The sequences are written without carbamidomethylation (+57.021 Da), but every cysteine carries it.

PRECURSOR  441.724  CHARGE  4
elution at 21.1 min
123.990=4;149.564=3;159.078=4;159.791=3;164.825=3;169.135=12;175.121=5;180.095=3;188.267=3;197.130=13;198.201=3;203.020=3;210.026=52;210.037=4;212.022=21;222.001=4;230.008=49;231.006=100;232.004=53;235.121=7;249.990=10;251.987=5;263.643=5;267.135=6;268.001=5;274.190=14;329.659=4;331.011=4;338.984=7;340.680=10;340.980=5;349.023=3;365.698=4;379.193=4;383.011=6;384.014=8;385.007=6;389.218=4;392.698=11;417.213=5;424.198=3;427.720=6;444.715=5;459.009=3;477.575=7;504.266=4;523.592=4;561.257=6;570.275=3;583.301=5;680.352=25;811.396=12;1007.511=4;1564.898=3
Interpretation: VPHSQAHPVMPGHDVR
Conf.: 0.99
Molecular formula: C76H118N26O21S | Cleavages seen: 11 of 15 | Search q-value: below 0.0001 | Taxon: Trichoplusia ni | Measured neutral mass: 1762.867 Da
Fragment matches:
y6: 680.352
y2: 274.190
b2: 197.130
a2: 169.135
y7: 811.396
y14^4+: 392.698
y6^2+: 340.680
y13^3+: 477.575
b8^2+: 427.720
y1: 175.121
y5: 583.301
y4^2+: 263.643
b7^2+: 379.193
y9: 1007.511
y3: 389.218
y9^2+: 504.266
int. HSQA: 424.198

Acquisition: In terms of species, the sample is from Trichoplusia ni. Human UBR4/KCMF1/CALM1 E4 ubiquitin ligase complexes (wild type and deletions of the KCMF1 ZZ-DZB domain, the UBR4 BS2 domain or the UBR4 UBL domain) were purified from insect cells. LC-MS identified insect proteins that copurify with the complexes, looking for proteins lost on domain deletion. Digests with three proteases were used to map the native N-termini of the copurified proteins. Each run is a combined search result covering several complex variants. Sample conditions: strain: High Five cells; material: purified recombinant human UBR4/KCMF1/CALM1 complex with copurified insect proteins; extract: HisTrap affinity and size-exclusion purification. The protease here was trypsin. The mass spectrometer used was Orbitrap Exploris 480, with HCD as the fragmentation method.